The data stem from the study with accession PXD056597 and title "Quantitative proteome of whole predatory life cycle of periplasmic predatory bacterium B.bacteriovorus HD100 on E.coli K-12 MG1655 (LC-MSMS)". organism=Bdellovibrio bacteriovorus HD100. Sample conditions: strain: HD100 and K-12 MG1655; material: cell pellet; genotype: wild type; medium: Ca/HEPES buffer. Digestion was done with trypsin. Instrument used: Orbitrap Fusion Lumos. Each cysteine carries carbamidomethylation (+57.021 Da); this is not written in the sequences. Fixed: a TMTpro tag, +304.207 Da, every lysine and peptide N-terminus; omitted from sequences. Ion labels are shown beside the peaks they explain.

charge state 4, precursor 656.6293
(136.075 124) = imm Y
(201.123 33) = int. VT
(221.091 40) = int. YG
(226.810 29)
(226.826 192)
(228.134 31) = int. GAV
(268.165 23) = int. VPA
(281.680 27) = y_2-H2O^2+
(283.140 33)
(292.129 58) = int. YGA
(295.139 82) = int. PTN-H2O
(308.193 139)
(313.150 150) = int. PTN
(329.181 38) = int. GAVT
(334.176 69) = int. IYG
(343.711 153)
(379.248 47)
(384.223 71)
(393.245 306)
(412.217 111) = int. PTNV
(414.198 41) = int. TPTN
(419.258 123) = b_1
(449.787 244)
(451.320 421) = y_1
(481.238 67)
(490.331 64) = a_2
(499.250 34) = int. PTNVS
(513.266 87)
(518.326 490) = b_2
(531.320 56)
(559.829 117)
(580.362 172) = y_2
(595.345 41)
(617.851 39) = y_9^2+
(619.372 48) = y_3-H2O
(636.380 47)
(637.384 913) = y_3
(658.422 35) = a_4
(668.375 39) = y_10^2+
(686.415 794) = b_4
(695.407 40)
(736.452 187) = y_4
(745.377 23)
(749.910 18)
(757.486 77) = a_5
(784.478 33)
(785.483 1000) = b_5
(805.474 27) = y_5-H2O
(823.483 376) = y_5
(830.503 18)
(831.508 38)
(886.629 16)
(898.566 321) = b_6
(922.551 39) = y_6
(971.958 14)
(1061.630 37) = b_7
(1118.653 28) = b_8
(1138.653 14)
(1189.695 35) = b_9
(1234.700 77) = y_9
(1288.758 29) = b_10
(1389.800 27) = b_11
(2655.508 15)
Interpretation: NVPAVIYGAVTPTNVSVGEK
ID confidence: 99%
Alternative assignments: none found
Formula: C106[13C]14H197N25[15N]4O35
Calculated mass: 2622.4878 Da
Precursor error: +0.1 ppm
Explained intensity: 77%